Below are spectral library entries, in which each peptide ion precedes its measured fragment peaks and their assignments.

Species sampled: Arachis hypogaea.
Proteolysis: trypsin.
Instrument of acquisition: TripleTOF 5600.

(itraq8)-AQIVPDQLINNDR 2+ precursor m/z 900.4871
141.098	177	?
143.098	199	?
145.102	397	?
147.111	275	?
159.097	159	?
160.087	138	?
161.108	140	?
163.109	238	?
175.122	358	y1
201.180	418	?
203.183	239	?
219.191	417	?
221.191	135	?
243.128	123	?
259.090	218	?
305.222	178	?
376.246	859	b1
393.274	137	?
418.290	278	?
451.316	378	?
454.230	203	internal-PDQL
501.207	143	y4-17
504.299	499	b2
504.323	388	?
567.326	123	?
589.392	139	a3
617.377	357	?
617.403	436	b3
627.343	175	?
666.380	196	?
688.471	143	a4
716.458	499	b4
716.482	397	?
718.445	139	?
744.407	217	y6
776.413	123	?
855.442	139	y7-17
869.475	188	?
869.531	159	?
872.431	339	?
872.467	576	y7
928.530	327	b6
1047.575	124	?
1050.510	194	?
1053.490	137	?
1067.481	158	?
1084.519	999	y9
1084.558	740	?
1085.586	183	?
1183.584	139	?
1183.618	330	y10
1278.698	140	y11-18
1296.714	258	y11
1406.732	218	y12-18
1424.733	278	y12
1424.803	308	?
1425.691	159	?
1495.744	179	?
1495.802	500	?
1495.826	378	?
1495.877	219	?
1497.815	183	?
1782.977	594	?
1791.011	158	?
Chance of being right: 90%

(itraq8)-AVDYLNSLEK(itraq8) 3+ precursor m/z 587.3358
110.068	145	?
136.074	999	Y immonium
141.092	146	?
141.102	169	?
143.098	198	?
143.109	163	?
145.098	134	?
145.106	181	?
147.109	180	?
175.118	176	?
185.167	175	?
186.123	215	?
201.122	145	?
201.181	906	?
203.121	205	?
203.183	302	?
205.192	201	?
212.097	140	?
213.160	215	?
214.121	239	?
215.118	157	?
219.194	594	?
221.195	227	?
237.122	372	?
279.098	134	?
305.202	215	?
305.205	279	?
327.204	244	?
376.250	469	b1
380.146	159	?
418.297	144	?
420.238	694	?
434.246	308	?
434.261	204	?
451.315	968	y1
475.320	210	b2
477.259	342	?
494.292	176	?
533.317	290	?
538.349	314	?
562.349	156	a3
577.324	145	y7-17^2
580.352	384	y2
590.343	977	b3
590.366	409	?
605.324	628	?
646.416	187	?
652.400	146	?
662.329	137	?
678.363	154	?
688.349	273	?
706.343	204	?
706.365	326	?
706.388	134	?
753.412	442	b4
774.467	357	?
819.440	157	?
819.462	146	?
866.480	140	b5
933.446	134	?
933.479	372	?
933.516	175	?
987.599	145	?
1032.543	192	?
Chance of being right: 99%

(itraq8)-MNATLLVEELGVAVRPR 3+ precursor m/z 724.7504
136.075	266	?
143.097	136	?
145.105	131	?
147.107	183	?
161.111	130	?
163.101	280	?
163.111	274	?
167.081	149	?
175.120	294	y1
189.091	157	?
201.181	473	?
219.191	311	?
221.198	129	?
228.134	131	internal-GVA
229.116	215	?
259.092	149	?
269.125	155	?
272.169	239	y2
305.200	189	?
305.215	169	?
357.113	167	?
357.128	170	?
369.207	207	?
418.293	131	?
426.152	227	?
436.232	141	?
436.250	245	b1
440.241	137	?
451.311	456	?
451.327	156	?
452.273	195	?
472.150	903	?
550.290	298	b2
564.390	214	?
564.413	194	?
598.374	157	y5
598.394	144	?
601.362	206	?
610.355	131	?
621.319	194	?
621.339	291	b3
677.479	135	?
704.354	188	?
704.383	240	b4-18
722.355	130	?
722.392	169	b4
730.405	154	?
737.442	291	y7-17
754.471	363	y7
835.452	188	b5
835.481	433	?
850.542	142	y8-17
863.539	194	?
893.460	220	?
893.507	219	?
948.517	149	?
948.540	253	b6
948.563	226	?
1065.578	193	?
1108.615	226	y10-17
1320.761	133	y12-17
1737.007	136	y16
1868.037	362	?
2172.247	999	?
Chance of being right: 99%

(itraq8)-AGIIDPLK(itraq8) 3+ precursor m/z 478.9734
110.070	124	?
130.078	77	?
136.074	179	?
138.037	63	?
141.094	73	?
143.103	155	?
145.099	111	?
145.109	102	?
147.107	135	?
159.093	151	?
163.110	86	?
183.148	156	?
201.182	475	?
203.182	142	?
205.188	82	?
213.087	72	internal-DP
215.120	70	?
219.192	195	?
221.194	92	?
303.191	35	?
304.228	77	?
305.203	135	?
305.205	135	?
305.218	58	?
322.231	31	?
323.222	98	?
326.167	33	?
328.191	43	?
331.231	82	y3^2
376.249	339	b1
388.256	48	?
405.281	45	a2
418.299	40	?
419.247	72	?
420.239	60	?
433.240	49	?
433.267	999	b2
434.259	92	?
434.285	49	y1-17
438.168	36	?
440.277	47	?
442.261	33	?
450.312	43	?
451.314	432	y1
451.329	240	?
461.306	43	?
505.319	34	?
518.363	141	a3
528.234	38	?
546.355	592	b3
547.382	34	y2-17
564.384	63	?
564.403	106	y2
564.433	43	?
566.309	35	?
633.374	36	?
659.432	38	b4
661.425	43	?
661.456	164	y3
695.358	34	?
774.472	209	b5
775.455	30	?
776.469	43	y4
1037.687	44	?
Chance of being right: 99%

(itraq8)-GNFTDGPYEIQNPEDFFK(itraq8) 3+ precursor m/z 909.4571
110.069	159	?
136.075	311	Y immonium
141.099	265	?
143.101	351	?
145.098	437	?
147.106	299	?
155.079	160	?
159.090	160	?
163.093	213	?
199.106	202	?
201.182	618	?
203.181	230	?
215.139	151	?
219.191	619	?
227.104	277	?
233.124	188	?
233.135	171	?
242.142	172	?
251.148	178	?
255.084	589	?
259.093	276	?
304.149	180	?
305.204	283	?
305.218	149	?
342.129	393	internal-PED
362.230	330	b1
390.168	213	internal-PYE
418.288	276	?
451.310	883	y1
461.204	148	?
476.270	543	b2
533.305	169	?
533.328	169	?
543.799	147	y6^2
595.359	181	a3
598.387	394	y2
623.326	298	?
623.353	309	b3
661.378	140	?
706.380	158	b4-18
724.395	385	b4
746.461	244	?
821.397	162	b5-18
839.390	364	?
839.417	999	b5
839.444	588	?
860.460	181	?
860.521	170	?
878.440	214	b6-18
895.447	149	?
896.396	274	?
896.426	920	?
896.450	530	b6
896.464	658	?
989.530	196	y5
1086.539	319	?
1086.589	533	y6
1086.630	169	?
1156.582	173	?
1200.627	256	y7
1285.564	319	?
1285.604	224	b9
1285.633	565	?
1398.691	264	b10
Chance of being right: 99%